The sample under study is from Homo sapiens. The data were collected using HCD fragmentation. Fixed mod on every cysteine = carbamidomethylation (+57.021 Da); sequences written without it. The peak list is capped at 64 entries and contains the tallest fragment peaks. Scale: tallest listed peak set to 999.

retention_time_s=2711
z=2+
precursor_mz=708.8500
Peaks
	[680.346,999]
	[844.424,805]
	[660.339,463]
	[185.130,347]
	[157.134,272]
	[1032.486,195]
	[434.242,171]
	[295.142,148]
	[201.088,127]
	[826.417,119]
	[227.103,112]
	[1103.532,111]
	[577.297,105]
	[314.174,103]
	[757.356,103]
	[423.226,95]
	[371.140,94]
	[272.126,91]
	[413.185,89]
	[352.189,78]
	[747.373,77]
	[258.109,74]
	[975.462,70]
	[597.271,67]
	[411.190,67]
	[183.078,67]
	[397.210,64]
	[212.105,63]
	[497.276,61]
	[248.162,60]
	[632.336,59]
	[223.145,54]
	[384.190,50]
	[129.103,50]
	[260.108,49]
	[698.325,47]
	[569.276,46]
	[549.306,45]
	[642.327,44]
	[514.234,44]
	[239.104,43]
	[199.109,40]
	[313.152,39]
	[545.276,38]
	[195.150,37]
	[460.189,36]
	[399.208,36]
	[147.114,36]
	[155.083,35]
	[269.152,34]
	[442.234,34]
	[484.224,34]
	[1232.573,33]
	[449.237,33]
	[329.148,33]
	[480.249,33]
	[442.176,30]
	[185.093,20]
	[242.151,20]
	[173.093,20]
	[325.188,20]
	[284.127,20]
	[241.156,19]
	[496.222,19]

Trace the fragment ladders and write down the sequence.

A precursor at m/z 708.8500 with charge 2+ means a neutral mass of 1415.685 Da.

Take water plus a proton (19.018) as the start and read the y series from the C-terminus:
y1 147.114: +128.096 = K
y2 248.162: +101.048 = T
y3 434.242: +186.080 = W
y5 660.339: +226.097 = a mass that would fit E + P
y6 747.373: +87.034 = S
y7 844.424: +97.051 = P
y8 975.462: +131.038 = M
y9 1032.486: +57.024 = G
y10 1103.532: +71.046 = A
y11 1232.573: +129.041 = E
Gap between the last y ion and the whole peptide (MH+): 184.12 = a mass that would fit A + L/I

Reading from the N-terminal end, the b series starts at a proton (1.007):
b2 185.130: +184.123 = a mass that would fit A + L/I
b3 314.174: +129.044 = E
b ion 442.234: +128.060 = a mass that would fit Q, or A + G
b ion 757.356: +315.122 = a mass that would fit E + W

Combined: [184.123 Da]EAGMPS[226.097 Da]WTK. These steps give only the mass of each gap.

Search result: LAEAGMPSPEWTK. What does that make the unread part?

LA weighs 184.121, for the gap of 184.123.
PE weighs 226.095, for the gap of 226.097.
Its calculated mass is 1415.676 Da, and the precursor gives 1415.685.

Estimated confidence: confident, 99%
Peak labels: 129.103 (y1-H2O), 147.114 (y1), 157.134 (a2), 173.093 (int AE-CO), 183.078 (int AE-H2O), 185.093 (int PS), 185.130 (b2), 199.109 (int PE-CO), 201.088 (int AE), 227.103 (int PE), 248.162 (y2), 258.109 (int EAG), 260.108 (int AGM), 272.126 (int AEA), 314.174 (b3), 329.148 (int AEAG), 411.190 (int PSPE), 413.185 (int PEW), 434.242 (y3), 442.234 (b5), 514.234 (int PEWT), 545.276 (y4-H2O), 597.271 (int PSPEW), 642.327 (y5-H2O), 660.339 (y5), 747.373 (y6), 757.356 (b8), 826.417 (y7-H2O), 844.424 (y7), 975.462 (y8), 1032.486 (y9), 1103.532 (y10), 1232.573 (y11)